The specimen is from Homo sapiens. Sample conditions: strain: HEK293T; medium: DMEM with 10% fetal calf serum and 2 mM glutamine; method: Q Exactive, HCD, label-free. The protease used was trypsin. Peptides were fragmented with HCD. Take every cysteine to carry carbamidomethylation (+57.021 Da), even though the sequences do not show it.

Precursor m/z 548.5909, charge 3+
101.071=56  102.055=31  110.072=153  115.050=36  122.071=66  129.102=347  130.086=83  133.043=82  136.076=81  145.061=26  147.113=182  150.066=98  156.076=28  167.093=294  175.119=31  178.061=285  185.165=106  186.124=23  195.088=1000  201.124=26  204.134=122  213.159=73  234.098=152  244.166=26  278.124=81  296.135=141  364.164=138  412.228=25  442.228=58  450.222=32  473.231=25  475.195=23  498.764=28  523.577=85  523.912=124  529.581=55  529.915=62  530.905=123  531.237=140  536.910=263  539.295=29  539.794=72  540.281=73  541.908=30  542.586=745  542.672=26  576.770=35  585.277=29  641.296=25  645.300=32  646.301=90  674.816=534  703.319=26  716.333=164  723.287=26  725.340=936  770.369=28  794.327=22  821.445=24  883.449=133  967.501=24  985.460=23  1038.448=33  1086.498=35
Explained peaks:
b2: 195.088
y13++: 725.340
prec-H2O+++: 542.586
y12++: 674.816
y1-H2O: 129.102
a2: 167.093
y1: 147.113
y13-H2O++: 716.333
imm H: 110.072
b3: 296.135
y3: 364.164
y2: 204.134
y11++: 646.301
y1-NH3: 130.086
imm C(cam): 133.043
b3-H2O: 278.124
y14+++ isotope: 529.915
imm Q: 101.071
y14+++: 529.581
b11++: 576.770
y9: 1038.448
y6: 723.287
int TGPR: 412.228
y4-NH3: 475.195
y2-H2O: 186.124
y7: 794.327
Shortlist:
#1 GHTGPRPFACAQCGK (confidence 0.99)
Elemental formula: C68H106N24O20S2; Monoisotopic mass: 1642.7457 Da; Precursor error: +3.2 ppm; Matched intensity: 68%; Source protein: Transcription factor E4F1 (E4F1, Q66K89); Precursor neutral mass: 1642.751 Da